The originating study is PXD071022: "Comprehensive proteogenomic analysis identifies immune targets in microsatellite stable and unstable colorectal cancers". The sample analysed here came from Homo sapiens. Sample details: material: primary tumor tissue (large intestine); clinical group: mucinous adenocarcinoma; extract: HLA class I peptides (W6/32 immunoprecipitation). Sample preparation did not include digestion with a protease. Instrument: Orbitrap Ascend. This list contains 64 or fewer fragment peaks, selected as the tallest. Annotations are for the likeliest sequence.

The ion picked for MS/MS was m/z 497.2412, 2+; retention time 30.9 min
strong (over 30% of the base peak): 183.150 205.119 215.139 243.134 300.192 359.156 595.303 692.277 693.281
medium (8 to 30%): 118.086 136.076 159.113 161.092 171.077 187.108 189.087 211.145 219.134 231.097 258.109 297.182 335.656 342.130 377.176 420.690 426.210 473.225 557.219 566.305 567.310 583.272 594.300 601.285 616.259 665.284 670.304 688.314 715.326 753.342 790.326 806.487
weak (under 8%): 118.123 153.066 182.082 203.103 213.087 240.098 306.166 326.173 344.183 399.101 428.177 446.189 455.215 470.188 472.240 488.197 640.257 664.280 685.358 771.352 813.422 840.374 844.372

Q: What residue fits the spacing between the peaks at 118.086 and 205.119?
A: The distance between the peaks is 87.033, which fits the residue mass of serine (S), 87.032.

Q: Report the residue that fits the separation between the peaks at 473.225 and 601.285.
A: A difference of 128.060 is observed; it matches glutamine (Q), residue mass 128.059.

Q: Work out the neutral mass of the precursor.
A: Applying (m/z − 1.00728) × 2 yields 992.468 Da.

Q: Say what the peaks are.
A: 118.09: y1 +V, 205.12: y2 +S, 306.17: y3 +T, 243.13: b2 +IE, 344.18: b3 +T, 473.23: b4 +E, 601.29: b5 +Q, 688.31: b6 +S, 187.11: y2-H2O, 326.17: b3-H2O, 455.22: b4-H2O, 583.27: b5-H2O, 670.30: b6-H2O, 771.35: b7-H2O, 215.14: a2, 359.16: int(TEQ), 446.19: int(TEQS), 488.20: int(ETEQ)

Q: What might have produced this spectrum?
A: IETEQSTSV (0.99)

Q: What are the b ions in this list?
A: b2, b3, b4, b5 and b6.